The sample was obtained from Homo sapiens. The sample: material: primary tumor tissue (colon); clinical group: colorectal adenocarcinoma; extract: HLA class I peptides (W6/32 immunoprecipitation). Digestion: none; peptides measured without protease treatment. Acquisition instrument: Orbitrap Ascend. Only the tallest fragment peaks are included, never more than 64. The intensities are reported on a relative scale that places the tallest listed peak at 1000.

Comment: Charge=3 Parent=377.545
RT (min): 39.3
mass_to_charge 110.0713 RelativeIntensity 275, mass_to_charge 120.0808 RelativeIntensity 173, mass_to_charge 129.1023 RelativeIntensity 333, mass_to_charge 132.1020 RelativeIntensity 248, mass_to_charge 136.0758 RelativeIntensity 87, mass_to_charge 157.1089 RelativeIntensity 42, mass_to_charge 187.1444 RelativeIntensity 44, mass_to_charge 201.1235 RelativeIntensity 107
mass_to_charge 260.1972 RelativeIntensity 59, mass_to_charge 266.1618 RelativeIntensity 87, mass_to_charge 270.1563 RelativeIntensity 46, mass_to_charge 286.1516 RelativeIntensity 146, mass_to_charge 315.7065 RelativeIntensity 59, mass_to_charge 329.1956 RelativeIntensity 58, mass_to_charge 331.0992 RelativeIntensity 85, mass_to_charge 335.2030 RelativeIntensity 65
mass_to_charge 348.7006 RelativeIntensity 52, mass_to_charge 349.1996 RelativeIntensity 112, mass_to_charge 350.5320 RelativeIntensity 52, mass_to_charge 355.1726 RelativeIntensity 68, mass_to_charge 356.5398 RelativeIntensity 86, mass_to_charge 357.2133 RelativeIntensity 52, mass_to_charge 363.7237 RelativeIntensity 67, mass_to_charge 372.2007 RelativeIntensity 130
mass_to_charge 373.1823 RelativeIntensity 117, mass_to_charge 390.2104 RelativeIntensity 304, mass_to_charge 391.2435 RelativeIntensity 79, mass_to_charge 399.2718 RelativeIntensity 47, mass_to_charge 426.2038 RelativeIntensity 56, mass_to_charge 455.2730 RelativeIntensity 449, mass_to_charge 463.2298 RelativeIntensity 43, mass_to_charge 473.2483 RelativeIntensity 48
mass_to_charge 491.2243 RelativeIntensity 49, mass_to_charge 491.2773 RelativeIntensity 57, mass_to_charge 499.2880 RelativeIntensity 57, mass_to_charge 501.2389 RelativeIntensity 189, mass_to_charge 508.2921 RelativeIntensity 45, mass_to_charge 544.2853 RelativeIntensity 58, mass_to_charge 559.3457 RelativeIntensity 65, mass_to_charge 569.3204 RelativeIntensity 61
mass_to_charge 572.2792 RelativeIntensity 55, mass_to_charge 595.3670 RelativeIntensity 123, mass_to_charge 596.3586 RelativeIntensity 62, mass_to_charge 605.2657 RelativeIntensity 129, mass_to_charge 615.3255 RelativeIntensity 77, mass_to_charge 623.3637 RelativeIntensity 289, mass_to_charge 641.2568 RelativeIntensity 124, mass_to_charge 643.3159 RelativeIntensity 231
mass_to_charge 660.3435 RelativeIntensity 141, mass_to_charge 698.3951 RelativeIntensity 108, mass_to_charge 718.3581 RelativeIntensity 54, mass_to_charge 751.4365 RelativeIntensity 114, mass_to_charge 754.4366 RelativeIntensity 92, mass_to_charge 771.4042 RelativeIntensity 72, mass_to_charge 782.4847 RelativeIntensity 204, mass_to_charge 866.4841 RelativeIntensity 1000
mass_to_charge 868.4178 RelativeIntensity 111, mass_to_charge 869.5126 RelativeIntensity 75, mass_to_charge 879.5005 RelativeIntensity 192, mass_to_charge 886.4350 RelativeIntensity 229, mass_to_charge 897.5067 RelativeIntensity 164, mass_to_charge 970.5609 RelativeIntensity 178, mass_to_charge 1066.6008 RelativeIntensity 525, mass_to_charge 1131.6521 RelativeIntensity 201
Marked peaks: y1 +L (132.10), y5 (559.35), b2 +RE (286.15), b3 +S (373.18), b4 +Q (501.24), b5 +A (572.28), b6 +A (643.32), b7 +K (771.40), b8 +D (886.44), b3-H2O (355.17), b8-H2O (868.42), a4 (473.25), a5 (544.29), a6 (615.33)
Likeliest peptide: RESQAAKDLL (prob. 0.99)
Modifications: none; Intensity explained: 19%; Backbone bonds with an ion: 8 of 9; From protein: Sorting nexin-6 (SNX6, Q9UNH7); Taxon: Homo sapiens; Residues the ladder does not order: R1-E2